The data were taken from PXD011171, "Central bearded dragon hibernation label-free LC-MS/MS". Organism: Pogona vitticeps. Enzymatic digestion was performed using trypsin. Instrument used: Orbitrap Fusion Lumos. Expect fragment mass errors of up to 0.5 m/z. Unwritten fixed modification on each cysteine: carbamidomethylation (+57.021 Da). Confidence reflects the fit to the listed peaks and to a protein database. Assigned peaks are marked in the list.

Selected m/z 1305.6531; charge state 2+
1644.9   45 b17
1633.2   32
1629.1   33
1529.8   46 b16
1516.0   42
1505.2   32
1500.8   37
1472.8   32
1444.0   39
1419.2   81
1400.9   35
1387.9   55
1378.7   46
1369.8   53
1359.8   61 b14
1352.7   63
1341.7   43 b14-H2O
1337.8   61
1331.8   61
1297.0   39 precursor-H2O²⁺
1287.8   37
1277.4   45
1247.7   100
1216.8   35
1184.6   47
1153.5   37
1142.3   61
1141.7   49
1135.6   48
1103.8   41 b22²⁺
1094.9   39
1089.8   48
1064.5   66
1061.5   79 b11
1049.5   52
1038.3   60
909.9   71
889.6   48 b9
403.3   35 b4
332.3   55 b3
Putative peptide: AFLAAGDKDGDGKIGIDEFATLVAES
Confidence in the match: fairly confident
Alternative assignments: none in contention
Elemental formula: C115H180N28O41
Theoretical neutral mass: 2609.2861 Da
Bond coverage: 8 of 25
Protein match: Parvalbumin (PVALB, A0A6J0T480)
Organism: Pogona vitticeps
Precursor neutral mass: 2609.292 Da
Residues whose order the peaks leave open: A1-L3, A5-D9, G10-D11, G12-I14, G15-I16, E18-L22, V23-S26